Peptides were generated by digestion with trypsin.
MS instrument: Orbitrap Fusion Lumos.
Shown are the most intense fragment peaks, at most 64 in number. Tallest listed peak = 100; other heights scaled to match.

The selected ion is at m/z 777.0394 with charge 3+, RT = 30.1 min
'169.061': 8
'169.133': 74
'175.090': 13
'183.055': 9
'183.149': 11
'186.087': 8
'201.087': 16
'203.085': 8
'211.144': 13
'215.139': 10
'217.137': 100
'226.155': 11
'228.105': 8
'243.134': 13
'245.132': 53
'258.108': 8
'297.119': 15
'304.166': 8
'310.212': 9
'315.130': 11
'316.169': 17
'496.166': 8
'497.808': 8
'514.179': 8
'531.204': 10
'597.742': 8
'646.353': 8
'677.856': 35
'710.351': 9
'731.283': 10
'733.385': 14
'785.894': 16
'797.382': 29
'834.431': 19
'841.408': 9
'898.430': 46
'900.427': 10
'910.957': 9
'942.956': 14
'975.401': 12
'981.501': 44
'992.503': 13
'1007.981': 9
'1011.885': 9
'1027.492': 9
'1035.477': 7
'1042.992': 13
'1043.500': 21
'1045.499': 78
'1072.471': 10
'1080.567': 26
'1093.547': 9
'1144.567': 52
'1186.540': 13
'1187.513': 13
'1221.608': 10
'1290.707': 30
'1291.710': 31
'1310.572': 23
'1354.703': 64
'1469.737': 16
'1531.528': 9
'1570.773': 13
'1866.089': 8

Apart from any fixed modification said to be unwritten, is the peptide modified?
Yes: oxidation on M19.

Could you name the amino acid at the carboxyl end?
Lysine [K].

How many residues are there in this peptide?
Its length is 21 residues.

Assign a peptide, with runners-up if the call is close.
IMAEGQETDPIVFTSNSSM(ox)KK, confident

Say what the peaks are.
217.137 is a2 | 1045.499 is y9 | 1354.703 is y12 | 245.132 is b2 | 1144.567 is y10 | 898.430 is y8 | 981.501 is y9-CH4SO | 677.856 is y12++ | 1291.710 is y12-CH4SO 13C | 1290.707 is y12-CH4SO | 797.382 is y7 | 1080.567 is y10-CH4SO | 1043.500 is y19++ 13C | 834.431 is y8-CH4SO | 316.169 is b3 | 785.894 is y14++ | 201.087 is int. AE | 1469.737 is y13 | 297.119 is int. EGQ-H2O | 733.385 is y7-CH4SO | 942.956 is y17++ | 1042.992 is y19++ | 211.144 is int. PI | 175.090 is int. MA-CO | 1570.773 is y14 | 975.401 is b9 | 315.130 is int. EGQ | 183.149 is int. PI-CO | 1072.471 is b10 | 1027.492 is y9-H2O | 310.212 is int. PIV | 910.957 is y17-CH4SO++ | 710.351 is y6 | 841.408 is y15-H2O++ | 258.108 is int. QE | 186.087 is int. GQ | 203.085 is int. MA | 646.353 is y6-CH4SO

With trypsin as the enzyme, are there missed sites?
Cleavage was missed after K20, for a total of 1.